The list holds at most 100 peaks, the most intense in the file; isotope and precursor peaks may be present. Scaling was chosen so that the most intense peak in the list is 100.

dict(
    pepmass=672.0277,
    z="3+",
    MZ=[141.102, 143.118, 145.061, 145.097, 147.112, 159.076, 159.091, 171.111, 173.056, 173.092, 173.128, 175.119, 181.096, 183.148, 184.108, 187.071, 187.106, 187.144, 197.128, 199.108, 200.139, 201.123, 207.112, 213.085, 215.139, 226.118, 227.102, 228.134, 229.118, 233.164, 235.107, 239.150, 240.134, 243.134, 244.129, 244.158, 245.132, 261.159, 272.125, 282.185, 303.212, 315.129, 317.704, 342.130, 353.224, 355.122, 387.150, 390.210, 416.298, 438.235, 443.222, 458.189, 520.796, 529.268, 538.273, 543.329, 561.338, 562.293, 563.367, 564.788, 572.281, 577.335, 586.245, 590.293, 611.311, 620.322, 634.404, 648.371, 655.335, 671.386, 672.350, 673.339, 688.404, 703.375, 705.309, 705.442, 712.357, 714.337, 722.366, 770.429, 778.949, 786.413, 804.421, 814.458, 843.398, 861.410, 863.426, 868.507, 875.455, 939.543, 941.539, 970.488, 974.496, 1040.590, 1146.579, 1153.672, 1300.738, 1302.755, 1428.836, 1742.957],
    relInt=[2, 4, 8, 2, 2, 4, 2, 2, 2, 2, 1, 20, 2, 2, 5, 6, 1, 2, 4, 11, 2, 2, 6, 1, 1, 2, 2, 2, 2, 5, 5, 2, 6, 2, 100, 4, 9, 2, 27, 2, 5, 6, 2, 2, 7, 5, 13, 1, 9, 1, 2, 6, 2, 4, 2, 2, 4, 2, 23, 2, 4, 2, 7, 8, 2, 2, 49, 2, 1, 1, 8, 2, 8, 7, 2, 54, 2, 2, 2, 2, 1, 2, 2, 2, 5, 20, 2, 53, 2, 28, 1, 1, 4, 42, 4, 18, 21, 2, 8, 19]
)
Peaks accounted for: 175.119 (y_1 +R), 303.212 (y_2 +K), 416.298 (y_3 +L), 563.367 (y_4 +F), 282.185 (y_4(2+)), 634.404 (y_5 +A), 317.704 (y_5(2+)), 705.442 (y_6 +A), 353.224 (y_6(2+)), 868.507 (y_7 +Y), 939.543 (y_8 +A), 1040.590 (y_9 +T), 520.796 (y_9(2+)), 1153.672 (y_10 +I), 577.335 (y_10(2+)), 1300.738 (y_11 +F), 1428.836 (y_12 +K), 778.949 (y_13(2+) +Q), 814.458 (y_14(2+) +A), 1742.957 (y_15 +D), 173.056 (b_1 +(+57.02)-D), 272.125 (b_2 +V), 387.150 (b_3 +D), 458.189 (b_4 +A), 586.245 (b_5 +Q), 714.337 (b_6 +K), 861.410 (b_7 +F), 974.496 (b_8 +I), 538.273 (b_9(2+) +T), 1146.579 (b_10 +A), 655.335 (b_11(2+) +Y), 200.139 (y_3-NH3(2+)), 688.404 (y_6-NH3), 770.429 (y_13-NH3(2+)), 843.398 (b_7-H2O), 529.268 (b_9-H2O(2+)), 564.788 (b_10-H2O(2+)), 145.061 (a_1), 244.129 (a_2), 145.097 (int(TA-CO)), 159.076 (int(DA-CO)), 173.092 (int(TA)), 187.071 (int(DA)), 187.144 (int(IT-CO)), 197.128 (int(IT-H2O)), 207.112 (int(AY-CO)), 215.139 (int(IT)), 233.164 (int(FI-CO)), 235.107 (int(AY)), 261.159 (int(FI)), 315.129 (int(DAQ)), 443.222 (int(DAQK)), 245.132 (a_2 iso1)
Candidates:
- (+57.02)-DVDAQKFITAYAAFLKR | strong, 90%
Modified residues: carbamidomethylation on the N-terminus | Formula: C93H144N24O26 | Theoretical neutral mass: 2013.0684 Da | Precursor mass error: -3.5 ppm | Bond coverage: 16 of 16 | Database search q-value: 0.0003 | Source protein: 40S ribosomal protein S19 (BJF96_g7062, A0A2J8BY13) | Protein's organism: Verticillium dahliae

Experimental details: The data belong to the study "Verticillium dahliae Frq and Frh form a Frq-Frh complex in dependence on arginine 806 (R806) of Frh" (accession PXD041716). Species: Verticillium dahliae JR2. Experimental condition: strain: JR2; material: mycelium; medium: simulated xylem medium; time: 2 days; extract: GFP pull-down eluate. Proteolysis was carried out with trypsin. MS used: Q Exactive HF. Processing: isotope clusters collapsed and converted to charge 1; other peaks left as measured.